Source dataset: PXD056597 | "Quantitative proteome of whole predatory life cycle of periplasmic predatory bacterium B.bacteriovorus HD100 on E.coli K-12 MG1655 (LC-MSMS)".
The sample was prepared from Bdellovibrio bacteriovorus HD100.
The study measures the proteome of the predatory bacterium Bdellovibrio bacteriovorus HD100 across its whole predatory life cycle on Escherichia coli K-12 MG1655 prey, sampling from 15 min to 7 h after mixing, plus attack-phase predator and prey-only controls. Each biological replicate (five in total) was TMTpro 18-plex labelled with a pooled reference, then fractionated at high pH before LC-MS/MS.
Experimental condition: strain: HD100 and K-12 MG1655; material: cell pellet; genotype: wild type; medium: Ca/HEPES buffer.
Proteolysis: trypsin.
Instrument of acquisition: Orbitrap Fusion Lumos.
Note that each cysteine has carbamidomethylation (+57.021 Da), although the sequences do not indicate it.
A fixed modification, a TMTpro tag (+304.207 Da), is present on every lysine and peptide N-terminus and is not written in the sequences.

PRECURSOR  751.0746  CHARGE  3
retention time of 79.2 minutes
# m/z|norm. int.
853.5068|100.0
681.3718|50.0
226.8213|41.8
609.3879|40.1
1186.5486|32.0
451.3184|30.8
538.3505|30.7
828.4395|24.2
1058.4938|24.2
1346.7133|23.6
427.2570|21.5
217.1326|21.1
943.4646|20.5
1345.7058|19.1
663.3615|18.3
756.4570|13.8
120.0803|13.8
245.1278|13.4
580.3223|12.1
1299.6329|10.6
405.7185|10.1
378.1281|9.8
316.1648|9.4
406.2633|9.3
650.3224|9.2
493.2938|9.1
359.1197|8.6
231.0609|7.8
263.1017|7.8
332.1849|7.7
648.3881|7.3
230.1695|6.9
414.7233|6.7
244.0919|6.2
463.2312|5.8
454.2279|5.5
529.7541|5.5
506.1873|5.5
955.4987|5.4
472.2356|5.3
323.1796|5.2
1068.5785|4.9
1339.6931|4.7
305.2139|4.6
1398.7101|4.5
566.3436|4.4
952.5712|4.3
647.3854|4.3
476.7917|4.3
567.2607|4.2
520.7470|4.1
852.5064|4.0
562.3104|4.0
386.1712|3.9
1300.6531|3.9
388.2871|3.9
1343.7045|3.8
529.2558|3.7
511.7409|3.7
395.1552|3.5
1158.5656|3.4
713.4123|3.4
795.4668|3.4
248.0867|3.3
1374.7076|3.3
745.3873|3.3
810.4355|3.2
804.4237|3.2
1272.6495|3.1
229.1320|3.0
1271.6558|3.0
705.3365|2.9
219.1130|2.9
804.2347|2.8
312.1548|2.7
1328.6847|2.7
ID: TSSTFDDQLVPFASK (confident)
Mods: only the fixed ones
Elemental formula: C89[13C]14H161N19[15N]4O32
Intensity explained: 69%
Bond coverage: 14 of 14
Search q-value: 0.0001
Protein: Mechanosensitive ion channel protein MscS (Bd2695, Q6MJS4)
Organism: Bdellovibrio bacteriovorus
Precursor neutral mass: 2250.202 Da
Explained peaks: 853.51 = y5; 681.37 = b4; 609.39 = y3; 1186.55 = b8; 451.32 = y1; 538.35 = y2; 828.44 = b5; 1058.49 = b7; 427.26 = y5++; 217.13 = PF-CO internal; 943.46 = b6; 663.36 = b4-H2O; 756.46 = y4; 120.08 = F immonium; 245.13 = PF internal; 580.32 = b3; 1299.63 = b9; 378.13 = FDD internal; 316.16 = PFA internal; 406.26 = b1; 493.29 = b2; 359.12 = DDQ internal; 231.06 = DD internal; 263.10 = FD internal; 244.09 = DQ internal; 506.19 = FDDQ internal; 305.21 = tag ion; 1398.71 = b10; 952.57 = y6; 476.79 = y6++; 562.31 = b3-H2O; 810.44 = b5-H2O; 219.11 = FA internal